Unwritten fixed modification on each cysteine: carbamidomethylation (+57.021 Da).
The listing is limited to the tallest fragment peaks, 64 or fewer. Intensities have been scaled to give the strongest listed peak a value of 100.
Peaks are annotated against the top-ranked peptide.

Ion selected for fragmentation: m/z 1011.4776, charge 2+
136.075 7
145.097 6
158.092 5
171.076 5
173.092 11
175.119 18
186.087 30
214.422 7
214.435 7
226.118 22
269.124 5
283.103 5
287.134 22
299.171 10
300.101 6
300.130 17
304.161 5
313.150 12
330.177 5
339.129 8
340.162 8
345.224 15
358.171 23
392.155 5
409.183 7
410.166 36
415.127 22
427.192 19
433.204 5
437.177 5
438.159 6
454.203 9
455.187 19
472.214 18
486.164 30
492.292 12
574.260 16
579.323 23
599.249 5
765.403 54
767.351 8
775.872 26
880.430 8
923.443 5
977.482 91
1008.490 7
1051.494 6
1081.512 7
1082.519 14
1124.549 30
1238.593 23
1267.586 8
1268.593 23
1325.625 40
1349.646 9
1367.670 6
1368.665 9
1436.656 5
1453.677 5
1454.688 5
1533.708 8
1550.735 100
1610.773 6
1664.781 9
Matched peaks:
175.119 → y1 +R
345.224 → y3 +GL
492.292 → y4 +F
579.323 → y5 +S
765.403 → y6 +W
880.430 → y7 +D
977.482 → y8 +P
1124.549 → y9 +F
1238.593 → y10 +N
1325.625 → y11 +S
1453.677 → y12 +Q
1550.735 → y13 +P
775.872 → y13(2+)
1664.781 → y14 +N
173.092 → b2 +TA
287.134 → b3 +N
358.171 → b4 +A
472.214 → b5 +N
158.092 → y1-NH3
1436.656 → y12-NH3
1533.708 → y13-NH3
767.351 → y13-NH3(2+)
269.124 → b3-H2O
340.162 → b4-H2O
454.203 → b5-H2O
455.187 → b5-NH3
145.097 → a2
330.177 → a4
186.087 → AN internal
226.118 → PQ internal
300.130 → NAN internal
313.150 → PQS internal
427.192 → NPQS internal
574.260 → PQSNF internal
1454.688 → y12 M+1
First choice: TANANPQSNFPDWSFGLR (0.99)
PTMs: none
Formula: C90H128N26O28
Calculated mass: 2020.9391 Da
Error: +0.7 ppm
Share of listed intensity explained: 72%
Bonds covered: 15 of 17
Precursor neutral mass: 2020.941 Da

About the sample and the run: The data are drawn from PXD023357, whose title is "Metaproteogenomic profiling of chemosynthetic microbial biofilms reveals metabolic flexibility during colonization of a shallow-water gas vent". Conditions of this sample: organism: microbial mat metagenome (Epsilon- and Gammaproteobacteria); material: filamentous microbial biofilm; setting: shallow-water marine gas vent, about 3 m depth; extract: total protein, Laemmli buffer and urea, in-gel trypsin digest; method: label-free nanoLC-MS/MS, C18, Q Exactive HF, data-dependent acquisition. Digestion was done with trypsin.